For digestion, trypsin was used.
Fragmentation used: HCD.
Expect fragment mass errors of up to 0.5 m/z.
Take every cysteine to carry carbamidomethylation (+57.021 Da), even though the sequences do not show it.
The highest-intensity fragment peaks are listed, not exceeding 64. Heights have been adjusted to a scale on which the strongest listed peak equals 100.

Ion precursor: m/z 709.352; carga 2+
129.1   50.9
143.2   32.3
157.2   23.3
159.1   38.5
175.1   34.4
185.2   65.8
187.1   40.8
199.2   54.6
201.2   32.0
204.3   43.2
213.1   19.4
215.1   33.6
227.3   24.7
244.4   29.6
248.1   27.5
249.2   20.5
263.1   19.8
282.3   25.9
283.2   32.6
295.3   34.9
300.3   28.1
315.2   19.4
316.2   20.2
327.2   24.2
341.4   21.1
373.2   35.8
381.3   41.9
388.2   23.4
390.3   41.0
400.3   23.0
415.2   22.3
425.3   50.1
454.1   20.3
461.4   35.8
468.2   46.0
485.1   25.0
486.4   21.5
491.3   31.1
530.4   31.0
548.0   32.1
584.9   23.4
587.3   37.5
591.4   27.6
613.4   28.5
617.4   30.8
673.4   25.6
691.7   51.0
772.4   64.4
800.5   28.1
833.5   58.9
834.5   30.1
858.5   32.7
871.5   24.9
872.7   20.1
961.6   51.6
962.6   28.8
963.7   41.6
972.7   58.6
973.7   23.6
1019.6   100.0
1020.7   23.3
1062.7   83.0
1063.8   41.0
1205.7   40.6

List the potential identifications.
VLSVGEDQEAWGK (0.99)

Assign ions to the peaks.
- 1019.6: y9
- 185.2: a2
- 833.5: y7
- 204.3: y2
- 381.3: b4-H2O
- 390.3: y3
- 1205.7: y11
- 159.1: W immonium
- 461.4: y4
- 834.5: y7 isotope
- 300.3: b3
- 282.3: b3-H2O
- 1020.7: y9 isotope